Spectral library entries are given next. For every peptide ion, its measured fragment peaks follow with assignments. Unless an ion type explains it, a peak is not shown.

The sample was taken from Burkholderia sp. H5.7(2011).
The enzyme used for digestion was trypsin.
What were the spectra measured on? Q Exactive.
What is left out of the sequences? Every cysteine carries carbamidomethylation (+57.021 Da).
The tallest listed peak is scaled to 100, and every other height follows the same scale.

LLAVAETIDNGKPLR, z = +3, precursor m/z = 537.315
143.118|40 = AV-CO internal, 157.134|5 = LA-CO internal
171.113|36 = AV internal, 173.092|9 = AE-CO internal
175.119|16 = y1, 185.128|8 = LA internal
186.124|5 = GK internal, 187.144|10 = TI-CO internal
197.129|5 = TI-H2O internal, 199.180|100 = a2
201.087|15 = AE internal, 215.139|5 = TI internal
227.175|64 = b2, 231.096|3 = ET internal
242.150|13 = AVA internal, 284.125|8 = AET-H2O internal
284.197|5 = LAV internal, 298.212|25 = b3
300.157|4 = VAE internal, 302.135|14 = AET internal
342.711|3 = y6++, 371.192|4 = AVAE internal
385.255|39 = y3, 400.226|5 = y7++
401.201|3 = VAET internal, 456.766|5 = y8++
498.780|3 = y9-NH3++, 507.290|19 = y9++
513.349|3 = y4, 562.806|9 = y10-H2O++
570.373|15 = y5, 571.811|15 = y10++
598.320|7 = y11-H2O++, 607.331|41 = y11++
656.864|11 = y12++, 684.414|28 = y6
692.384|21 = y13++, 782.420|7 = y7-NH3
799.442|48 = y7, 895.493|3 = y8-NH3
912.527|20 = y8, 996.546|5 = y9-NH3
1013.571|30 = y9, 1125.590|3 = y10-NH3
1142.614|13 = y10, 1213.647|19 = y11
Est. probability: 99%